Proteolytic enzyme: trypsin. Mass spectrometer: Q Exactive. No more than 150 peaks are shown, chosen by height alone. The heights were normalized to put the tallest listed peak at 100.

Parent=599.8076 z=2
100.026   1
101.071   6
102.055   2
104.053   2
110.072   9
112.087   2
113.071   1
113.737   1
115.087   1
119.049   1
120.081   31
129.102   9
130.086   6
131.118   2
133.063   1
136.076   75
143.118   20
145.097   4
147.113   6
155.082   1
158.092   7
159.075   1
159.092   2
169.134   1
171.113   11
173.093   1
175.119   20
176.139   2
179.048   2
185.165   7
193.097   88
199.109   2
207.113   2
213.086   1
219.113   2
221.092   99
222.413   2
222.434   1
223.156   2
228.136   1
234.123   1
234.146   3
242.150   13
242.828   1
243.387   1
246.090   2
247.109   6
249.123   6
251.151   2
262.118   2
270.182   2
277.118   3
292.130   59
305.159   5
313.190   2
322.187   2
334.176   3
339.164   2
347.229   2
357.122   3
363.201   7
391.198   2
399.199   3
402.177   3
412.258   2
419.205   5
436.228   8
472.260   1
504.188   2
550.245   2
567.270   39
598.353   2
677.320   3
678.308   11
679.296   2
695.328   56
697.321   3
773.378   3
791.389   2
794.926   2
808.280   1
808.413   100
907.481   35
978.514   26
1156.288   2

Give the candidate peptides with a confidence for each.
1. GYAVLQMNFR	99%

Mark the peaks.
| m/z | ion |
|---|---|
| 175.119 | y1 |
| 322.187 | y2 |
| 436.228 | y3 |
| 567.270 | y4 |
| 695.328 | y5 |
| 808.413 | y6 |
| 907.481 | y7 |
| 978.514 | y8 |
| 221.092 | b2 |
| 292.130 | b3 |
| 391.198 | b4 |
| 158.092 | y1-NH3 |
| 305.159 | y2-NH3 |
| 419.205 | y3-NH3 |
| 550.245 | y4-NH3 |
| 678.308 | y5-NH3 |
| 791.389 | y6-NH3 |
| 193.097 | a2 |
| 363.201 | a4 |
| 143.118 | int. AV-CO |
| 171.113 | int. AV |
| 234.123 | int. NF-CO |
| 242.150 | int. LQ |
| 246.090 | int. MN |
| 262.118 | int. NF |
| 334.176 | int. YAV |
| 412.258 | int. AVLQ |
| 472.260 | int. VLQM |
| 101.071 | Imm-Q |
| 104.053 | Imm-M |
| 112.087 | Imm-R-NH3 |
| 120.081 | Imm-F |
| 136.076 | Imm-Y |

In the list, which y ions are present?
y1, y2, y3, y4, y5, y6, y7 and y8.

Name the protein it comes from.
Peptidase S9 prolyl oligopeptidase active sitedomain-containing protein (TPE_2272, S6A4T1, Treponema pedis), residues 434 to 443.

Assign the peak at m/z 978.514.
At m/z 978.514: y8, corresponding to the last 8 residues (AVLQMNFR), charge 1+.

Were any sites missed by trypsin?
None.